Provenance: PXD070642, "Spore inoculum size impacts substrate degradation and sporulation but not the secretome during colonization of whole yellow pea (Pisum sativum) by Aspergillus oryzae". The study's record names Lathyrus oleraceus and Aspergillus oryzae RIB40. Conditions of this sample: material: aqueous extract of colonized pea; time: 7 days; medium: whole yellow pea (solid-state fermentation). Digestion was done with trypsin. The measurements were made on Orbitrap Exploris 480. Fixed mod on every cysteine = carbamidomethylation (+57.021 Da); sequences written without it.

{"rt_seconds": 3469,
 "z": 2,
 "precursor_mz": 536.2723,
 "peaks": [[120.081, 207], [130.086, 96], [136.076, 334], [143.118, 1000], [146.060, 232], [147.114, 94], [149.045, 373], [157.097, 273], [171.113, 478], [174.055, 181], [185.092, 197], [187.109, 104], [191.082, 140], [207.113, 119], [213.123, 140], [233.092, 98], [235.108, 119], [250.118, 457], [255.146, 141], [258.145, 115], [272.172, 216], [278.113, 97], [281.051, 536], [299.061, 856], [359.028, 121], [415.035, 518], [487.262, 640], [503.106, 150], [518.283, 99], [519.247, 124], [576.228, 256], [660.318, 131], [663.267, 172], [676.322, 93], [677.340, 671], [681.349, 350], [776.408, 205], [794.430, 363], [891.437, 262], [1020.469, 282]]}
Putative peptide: NYLYEELK
ID confidence: moderate
Also possible: n/a
Matched peaks: 250.118 is a2, 794.430 is y6, 681.349 is y5, 136.076 is immonium Y, 776.408 is y6-H2O, 518.283 is y4, 278.113 is b2, 130.086 is y1-NH3, 147.114 is y1